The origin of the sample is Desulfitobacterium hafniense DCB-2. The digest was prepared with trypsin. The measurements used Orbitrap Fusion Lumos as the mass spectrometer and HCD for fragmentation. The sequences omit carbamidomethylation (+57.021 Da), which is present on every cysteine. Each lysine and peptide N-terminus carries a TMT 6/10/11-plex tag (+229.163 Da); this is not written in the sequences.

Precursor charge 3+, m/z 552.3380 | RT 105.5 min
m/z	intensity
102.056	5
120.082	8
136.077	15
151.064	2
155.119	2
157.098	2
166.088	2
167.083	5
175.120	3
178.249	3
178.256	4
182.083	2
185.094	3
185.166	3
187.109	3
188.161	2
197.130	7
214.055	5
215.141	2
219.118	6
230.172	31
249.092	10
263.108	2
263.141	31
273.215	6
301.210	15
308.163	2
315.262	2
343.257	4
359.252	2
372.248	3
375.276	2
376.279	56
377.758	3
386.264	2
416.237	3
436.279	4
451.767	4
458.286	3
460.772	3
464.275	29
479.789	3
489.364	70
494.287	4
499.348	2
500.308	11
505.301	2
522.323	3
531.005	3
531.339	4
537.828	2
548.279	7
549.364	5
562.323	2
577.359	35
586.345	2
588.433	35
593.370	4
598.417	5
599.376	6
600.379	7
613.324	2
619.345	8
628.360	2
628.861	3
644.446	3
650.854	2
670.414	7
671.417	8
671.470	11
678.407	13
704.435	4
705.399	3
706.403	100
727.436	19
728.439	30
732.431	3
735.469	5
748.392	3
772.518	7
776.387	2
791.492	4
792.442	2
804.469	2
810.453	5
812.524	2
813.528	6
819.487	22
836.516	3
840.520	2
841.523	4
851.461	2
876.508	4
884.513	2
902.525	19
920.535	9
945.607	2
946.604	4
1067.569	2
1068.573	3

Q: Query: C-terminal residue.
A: The residue is lysine (K).

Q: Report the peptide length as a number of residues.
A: A total of 10 residues.

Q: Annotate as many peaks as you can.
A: 102.056 is Imm-E; 136.077 is Imm-Y; 197.130 is internal IT-H2O; 215.141 is internal IT; 230.172 is intact tag; 249.092 is internal TM[Oxidation]; 273.215 is a1; 301.210 is b1; 359.252 is y1-NH3; 376.279 is y1; 436.279 is a2; 464.275 is b2; 489.364 is y2; 531.005 is parent-CH4SO 3+; 531.339 is parent-CH4SO 3+ isotope; 549.364 is a3; 577.359 is b3; 588.433 is y3; 671.470 is y4-CH4SO; 678.407 is a4; 706.403 is b4; 735.469 is y4; 772.518 is y5-CH4SO; 791.492 is a5; 819.487 is b5; 836.516 is y5; 902.525 is b6-H2O; 920.535 is b6; 1067.569 is b7; 1068.573 is b7 isotope

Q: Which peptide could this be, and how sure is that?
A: AYLEITM[Oxidation]VIK
Confidence: high

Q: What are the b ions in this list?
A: b1, b2, b3, b4, b5, b6 and b7.

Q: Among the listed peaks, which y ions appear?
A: y1, y2, y3, y4 and y5.

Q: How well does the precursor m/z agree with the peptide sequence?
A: With a calculated m/z of 552.3333, the error comes to +8.5 ppm.